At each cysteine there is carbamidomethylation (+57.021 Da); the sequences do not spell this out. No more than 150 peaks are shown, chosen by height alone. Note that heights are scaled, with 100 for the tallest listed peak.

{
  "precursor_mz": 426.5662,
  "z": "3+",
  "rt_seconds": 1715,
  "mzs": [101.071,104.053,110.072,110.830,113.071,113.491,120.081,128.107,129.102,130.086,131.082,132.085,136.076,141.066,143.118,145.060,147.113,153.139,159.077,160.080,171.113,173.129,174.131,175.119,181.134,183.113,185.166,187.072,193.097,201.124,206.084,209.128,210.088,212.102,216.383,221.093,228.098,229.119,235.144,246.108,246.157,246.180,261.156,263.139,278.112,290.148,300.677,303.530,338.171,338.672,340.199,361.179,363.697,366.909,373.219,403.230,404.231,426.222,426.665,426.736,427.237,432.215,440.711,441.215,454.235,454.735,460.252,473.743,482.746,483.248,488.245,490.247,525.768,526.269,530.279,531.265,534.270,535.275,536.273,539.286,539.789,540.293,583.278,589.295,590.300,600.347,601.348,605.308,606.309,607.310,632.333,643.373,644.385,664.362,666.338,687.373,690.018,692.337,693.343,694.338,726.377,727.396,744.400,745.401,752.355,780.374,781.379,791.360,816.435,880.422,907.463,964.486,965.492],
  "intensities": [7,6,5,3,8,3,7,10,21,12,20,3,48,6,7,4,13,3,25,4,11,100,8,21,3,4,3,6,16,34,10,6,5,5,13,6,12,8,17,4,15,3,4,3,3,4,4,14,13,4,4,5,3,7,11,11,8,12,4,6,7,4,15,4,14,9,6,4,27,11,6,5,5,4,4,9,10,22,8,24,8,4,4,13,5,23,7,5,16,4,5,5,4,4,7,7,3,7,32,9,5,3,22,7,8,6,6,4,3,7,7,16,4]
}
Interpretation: TVIGYGSPNKGGK
Confidence: very high
Lower-ranked matches: none close
PTMs: none
Theoretical neutral mass: 1276.6776 Da
Matched intensity: 48%
Backbone bonds with an ion: 8 of 12
Fragment assignments: 147.113 = y(1); 261.156 = y(3); 131.082 = y(3)++; 600.347 = y(6); 300.677 = y(6)++; 687.373 = y(7); 744.400 = y(8); 907.463 = y(9); 454.235 = y(9)++; 964.486 = y(10); 482.746 = y(10)++; 539.286 = y(11)++; 201.124 = b(2); 129.102 = y(1)-H2O; 130.086 = y(1)-NH3; 363.697 = y(8)-H2O++; 473.743 = y(10)-H2O++; 530.279 = y(11)-H2O++; 183.113 = b(2)-H2O; 173.129 = a(2); 143.118 = int(IG-CO); 145.060 = int(GS); 171.113 = int(IG); 193.097 = int(GY-CO); 212.102 = int(PN); 221.093 = int(GY); 278.112 = int(GYG); 340.199 = int(PNK); 136.076 = immonium Y; 174.131 = a(2) isotope; 454.735 = y(9)++ isotope; 483.248 = y(10)++ isotope; 539.789 = y(11)++ isotope; 540.293 = y(11)++ 2nd isotope; 601.348 = y(6) isotope; 745.401 = y(8) isotope; 965.492 = y(10) isotope

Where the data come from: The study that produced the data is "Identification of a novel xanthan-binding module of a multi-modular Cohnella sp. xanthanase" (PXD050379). This one is from Cohnella sp. Sample details: strain: 56 VKM B-36720; genome: JAZDQE000000000; material: culture supernatant (secretome); extract: in-gel tryptic digest. Protein cleavage by trypsin. Which instrument and fragmentation? Q Exactive HF and HCD.